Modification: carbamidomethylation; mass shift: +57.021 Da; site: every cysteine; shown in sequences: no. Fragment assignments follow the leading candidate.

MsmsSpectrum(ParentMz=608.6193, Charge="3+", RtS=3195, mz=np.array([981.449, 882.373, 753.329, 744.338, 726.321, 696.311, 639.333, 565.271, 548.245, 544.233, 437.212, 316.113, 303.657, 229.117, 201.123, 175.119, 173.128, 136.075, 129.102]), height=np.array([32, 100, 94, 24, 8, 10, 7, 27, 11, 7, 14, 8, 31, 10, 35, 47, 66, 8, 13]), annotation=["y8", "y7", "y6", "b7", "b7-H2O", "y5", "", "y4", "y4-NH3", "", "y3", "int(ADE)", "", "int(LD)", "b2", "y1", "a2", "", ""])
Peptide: SLADELDVVEGMQFDR - 0.99
Calculated mass: 1822.8407 Da
Precursor mass error: -2.6 ppm
Bond coverage: 9 of 15
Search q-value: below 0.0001
Order not fixed by the main ion series: S1-L2, A3-D7, F14-D15

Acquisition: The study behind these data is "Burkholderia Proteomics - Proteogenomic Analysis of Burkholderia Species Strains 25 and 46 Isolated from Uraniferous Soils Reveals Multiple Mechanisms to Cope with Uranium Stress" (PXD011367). Taxon: Burkholderia sp. H5.7(2011). Experimental condition: strain: SRS-46; genome: SAMN08567954; material: cells; treatment: uranyl nitrate; dose: 1000 µM uranium; time: 1 day; medium: 4 M medium with 0.04% yeast extract. Protease for the digest: trypsin. Instrument | Q Exactive.